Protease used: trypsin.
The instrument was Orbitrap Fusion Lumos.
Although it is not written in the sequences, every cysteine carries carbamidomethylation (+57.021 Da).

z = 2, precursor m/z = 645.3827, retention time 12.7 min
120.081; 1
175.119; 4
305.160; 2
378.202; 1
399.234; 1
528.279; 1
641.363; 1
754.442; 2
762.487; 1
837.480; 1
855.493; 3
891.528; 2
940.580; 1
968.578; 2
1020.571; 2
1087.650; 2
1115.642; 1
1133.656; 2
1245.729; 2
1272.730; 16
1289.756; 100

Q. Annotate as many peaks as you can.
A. 175.12 is y1, 762.49 is y6, 891.53 is y7, 1020.57 is y8, 1133.66 is y9, 399.23 is b3, 528.28 is b4, 641.36 is b5, 754.44 is b6, 855.49 is b7, 968.58 is b8, 1115.64 is b9, 305.16 is y2-NH3, 837.48 is b7-H2O, 940.58 is a8, 1087.65 is a9, 1289.76 is p, 120.08 is F immonium

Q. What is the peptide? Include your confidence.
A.
* RLEELITIFR (0.99)

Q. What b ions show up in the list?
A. b3, b4, b5, b6, b7, b8 and b9.